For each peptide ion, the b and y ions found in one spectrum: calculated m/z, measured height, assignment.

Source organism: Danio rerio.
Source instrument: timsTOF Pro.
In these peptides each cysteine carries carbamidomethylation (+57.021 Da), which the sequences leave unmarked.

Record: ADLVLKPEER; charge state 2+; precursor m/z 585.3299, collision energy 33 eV
[
300.155   0.22 (b3)
304.162   0.17 (y2)
399.224   0.21 (b4)
433.204   0.14 (y3)
512.308   0.06 (b5)
530.257   0.83 (y4)
640.403   0.03 (b6)
658.352   0.62 (y5)
771.436   1.00 (y6)
866.498   0.13 (b8)
870.504   0.36 (y7)
983.588   0.09 (y8)
995.541   0.07 (b9)
1098.615   0.10 (y9)
]

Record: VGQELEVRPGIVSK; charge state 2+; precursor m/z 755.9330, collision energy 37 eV
[
234.145   0.92 (y2)
285.156   0.40 (b3)
333.213   0.33 (y3)
414.198   1.00 (b4)
446.297   0.49 (y4)
527.282   0.68 (b5)
600.372   0.53 (y6)
656.325   0.49 (b6)
755.393   0.52 (b7)
756.473   0.09 (y7)
855.541   0.21 (y8)
911.495   0.10 (b8)
984.584   0.14 (y9)
1008.547   0.10 (b9)
1065.569   0.14 (b10)
1097.668   0.09 (y10)
1178.653   0.49 (b11)
1226.710   0.30 (y11)
1277.721   0.22 (b12)
]

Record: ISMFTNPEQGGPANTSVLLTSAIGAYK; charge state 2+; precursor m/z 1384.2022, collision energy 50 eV
[
310.176   0.63 (y2)
332.164   0.29 (b3)
381.213   0.68 (y3)
438.235   1.00 (y4)
479.232   0.54 (b4)
551.319   0.13 (y5)
580.280   0.96 (b5)
622.356   0.32 (y6)
694.323   0.65 (b6)
709.388   0.44 (y7)
791.376   0.42 (b7)
810.436   0.63 (y8)
920.418   0.14 (b8)
923.520   0.46 (y9)
1036.604   0.19 (y10)
1048.477   0.64 (b9)
1105.498   0.28 (b10)
1162.520   0.53 (b11)
1222.704   0.53 (y12)
1323.752   0.27 (y13)
1444.653   0.12 (b14)
]